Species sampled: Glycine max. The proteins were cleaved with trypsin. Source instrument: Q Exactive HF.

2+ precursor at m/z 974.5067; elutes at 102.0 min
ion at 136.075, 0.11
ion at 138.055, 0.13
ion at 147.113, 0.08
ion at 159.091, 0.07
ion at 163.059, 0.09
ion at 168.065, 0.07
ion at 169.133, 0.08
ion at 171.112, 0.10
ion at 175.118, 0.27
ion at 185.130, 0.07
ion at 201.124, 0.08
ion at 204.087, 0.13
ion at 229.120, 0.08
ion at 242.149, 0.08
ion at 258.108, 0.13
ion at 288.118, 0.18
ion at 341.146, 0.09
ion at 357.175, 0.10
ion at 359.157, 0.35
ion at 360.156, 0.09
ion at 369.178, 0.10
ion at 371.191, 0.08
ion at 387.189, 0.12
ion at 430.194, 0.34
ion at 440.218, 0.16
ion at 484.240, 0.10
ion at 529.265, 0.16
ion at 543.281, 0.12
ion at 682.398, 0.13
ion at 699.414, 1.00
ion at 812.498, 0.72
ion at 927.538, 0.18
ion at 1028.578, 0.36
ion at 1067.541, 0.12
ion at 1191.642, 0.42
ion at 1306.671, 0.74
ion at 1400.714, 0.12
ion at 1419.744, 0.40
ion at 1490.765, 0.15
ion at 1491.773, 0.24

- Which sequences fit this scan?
  VATDAALDYTDIPVSQIR
Certainty: 99%

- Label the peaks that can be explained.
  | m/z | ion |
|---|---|
| 175.118 | y1 |
| 699.414 | y6 |
| 812.498 | y7 |
| 927.538 | y8 |
| 1028.578 | y9 |
| 1191.642 | y10 |
| 1306.671 | y11 |
| 1419.744 | y12 |
| 1490.765 | y13 |
| 171.112 | b2 |
| 387.189 | b4 |
| 529.265 | b6 |
| 682.398 | y6-NH3 |
| 369.178 | b4-H2O |
| 440.218 | b5-H2O |
| 185.130 | internal AL |
| 201.124 | internal LD-CO |
| 229.120 | internal LD |
| 242.149 | internal QI |
| 258.108 | internal DAA |
| 288.118 | internal ATD |
| 359.157 | internal ATDA |
| 371.191 | internal DAAL |
| 136.075 | Imm-Y |
| 1491.773 | y13 M+1 |

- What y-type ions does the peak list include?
  y1, y6, y7, y8, y9, y10, y11, y12 and y13.

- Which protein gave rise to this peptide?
  Acetyltransferase component of pyruvate dehydrogenase complex (LOC100804938, I1KH71), residues 309 to 326.

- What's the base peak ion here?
  m/z 699.414 represents y6, namely the last 6 residues (PVSQIR), charge 1+.